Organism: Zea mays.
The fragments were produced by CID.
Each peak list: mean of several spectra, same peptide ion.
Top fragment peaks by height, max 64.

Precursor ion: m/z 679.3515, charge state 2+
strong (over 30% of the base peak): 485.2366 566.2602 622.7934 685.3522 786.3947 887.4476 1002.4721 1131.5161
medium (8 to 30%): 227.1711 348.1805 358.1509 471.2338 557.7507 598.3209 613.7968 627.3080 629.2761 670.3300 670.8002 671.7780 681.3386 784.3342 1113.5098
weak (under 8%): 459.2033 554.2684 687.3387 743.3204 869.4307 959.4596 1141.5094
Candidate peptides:
1. LIEDTTSLHSGGK (very high, 99%)
PTMs: none | Formula: C57H96N16O22 | Monoisotopic mass: 1356.6885 Da | Share of listed intensity explained: 87% | Order not fixed by the main ion series: S10-K13
Interpreted peaks:
348.1805	y4
485.2366	y5
598.3209	y6
685.3522	y7
786.3947	y8
887.4476	y9
1002.4721	y10
1131.5161	y11
566.2602	y11++
622.7934	y12++
227.1711	b2
471.2338	b4
869.4307	y9-H2O
1113.5098	y11-H2O
557.7507	y11-NH3++
613.7968	y12-H2O++
554.2684	b5-H2O
670.3300	precursor-H2O++
358.1509	int. IED
459.2033	int. IEDT